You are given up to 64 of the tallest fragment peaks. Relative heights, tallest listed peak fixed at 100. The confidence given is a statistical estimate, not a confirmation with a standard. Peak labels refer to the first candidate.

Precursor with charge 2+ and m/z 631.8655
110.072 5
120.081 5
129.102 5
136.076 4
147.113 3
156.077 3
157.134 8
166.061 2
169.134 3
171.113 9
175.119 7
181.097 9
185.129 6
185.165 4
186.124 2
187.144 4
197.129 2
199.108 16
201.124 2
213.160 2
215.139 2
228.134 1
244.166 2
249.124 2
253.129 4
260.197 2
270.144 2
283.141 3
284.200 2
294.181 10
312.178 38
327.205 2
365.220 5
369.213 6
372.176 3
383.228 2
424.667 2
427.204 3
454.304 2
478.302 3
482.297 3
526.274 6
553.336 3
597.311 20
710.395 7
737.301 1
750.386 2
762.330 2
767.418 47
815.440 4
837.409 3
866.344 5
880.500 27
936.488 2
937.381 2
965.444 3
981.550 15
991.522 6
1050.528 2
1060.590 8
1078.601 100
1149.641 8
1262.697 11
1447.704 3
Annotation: 175.12 y1 +R, 312.18 y2 +H, 427.20 y3 +D, 526.27 y4 +V, 597.31 y5 +A, 710.40 y6 +I, 767.42 y7 +G, 880.50 y8 +I, 981.55 y9 +T, 1078.60 y10 +P, 1149.64 y11 +A, 185.13 b2 +LA, 383.23 b4 +PT, 553.34 b6 +IG, 750.39 y7-NH3, 1060.59 y10-H2O, 365.22 b4-H2O, 478.30 b5-H2O, 157.13 a2, 171.11 int IG, 181.10 int PT-H2O, 187.14 int TI-CO, 197.13 int TI-H2O, 199.11 int PT, 215.14 int TI, 270.14 int APT, 284.20 int IGI, 369.21 int PTIG, 482.30 int PTIGI, 110.07 imm H
Top candidate: LAPTIGIAVDHR, probability 0.99
Chemical formula: C56H95N17O16
Precursor error: +1.7 ppm
Bond coverage: 11 of 11
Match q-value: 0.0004

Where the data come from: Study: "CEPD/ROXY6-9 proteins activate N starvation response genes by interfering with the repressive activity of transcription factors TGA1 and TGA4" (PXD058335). The sample was prepared from Arabidopsis thaliana. Conditions of this sample: strain: Col-0; material: root; treatment: biotin 150 µM, 1 h; extract: streptavidin pull-down of biotinylated proteins. Enzymatic digestion was performed using trypsin. Mass spectrometer used: Q Exactive HF. Charge deconvolution was applied to those fragments whose charge was readable.